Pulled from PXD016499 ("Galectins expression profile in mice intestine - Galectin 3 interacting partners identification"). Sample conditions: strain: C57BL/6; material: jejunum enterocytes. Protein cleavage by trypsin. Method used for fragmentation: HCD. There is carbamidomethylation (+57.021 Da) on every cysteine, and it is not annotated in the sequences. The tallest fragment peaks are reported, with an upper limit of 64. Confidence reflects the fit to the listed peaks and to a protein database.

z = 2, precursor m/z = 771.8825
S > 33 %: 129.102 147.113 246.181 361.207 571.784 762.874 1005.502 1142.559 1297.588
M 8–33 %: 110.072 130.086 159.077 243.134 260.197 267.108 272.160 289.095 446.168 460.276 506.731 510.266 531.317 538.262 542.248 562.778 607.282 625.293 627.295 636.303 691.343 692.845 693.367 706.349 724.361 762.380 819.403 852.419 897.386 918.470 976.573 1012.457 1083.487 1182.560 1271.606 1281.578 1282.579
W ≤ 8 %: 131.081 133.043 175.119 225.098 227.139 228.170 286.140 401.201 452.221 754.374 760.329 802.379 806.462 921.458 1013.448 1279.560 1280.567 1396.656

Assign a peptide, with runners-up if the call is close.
{"SALEHSVQCAVDVK": "very strong"}

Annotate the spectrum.
110.072: Imm-H, 129.102: y1-H2O+, 130.086: y1-NH3+, 131.081: a2+, 133.043: Imm-C(cam), 147.113: y1+, 159.077: b2+, 225.098: int HS, 228.170: y2-H2O+, 243.134: int LE, 246.181: y2+, 267.108: int EH, 272.160: b3+, 286.140: int AVD, 289.095: int QC, 361.207: y3+, 401.201: b4+, 446.168: int CAVD, 452.221: int HSVQ, 460.276: y4+, 506.731: b9++, 510.266: a5+, 531.317: y5+, 538.262: b5+, 542.248: b10++, 562.778: y10-H2O++, 571.784: y10++, 607.282: b6-H2O+, 625.293: b6+, 627.295: y11-H2O++, 636.303: y11++, 691.343: y6+, 692.845: y12++, 706.349: b7-H2O+, 724.361: b7+, 762.874: parent-H2O++, 802.379: y7-NH3+, 819.403: y7+, 852.419: b8+, 918.470: y8+, 1005.502: y9+, 1012.457: b9+, 1083.487: b10+, 1142.559: y10+, 1182.560: b11+, 1271.606: y11+, 1280.567: b12-NH3+, 1297.588: b12+, 1396.656: b13+

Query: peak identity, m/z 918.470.
That's y8+ at m/z 918.470, in other words the last 8 residues (VQCAVDVK), charge 1+.

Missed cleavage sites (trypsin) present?
The peptide contains none.

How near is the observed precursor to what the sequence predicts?
The m/z calculates to 771.8827, so the error is -0.2 ppm.

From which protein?
Catalase (Cat, P24270), residues 417 to 430.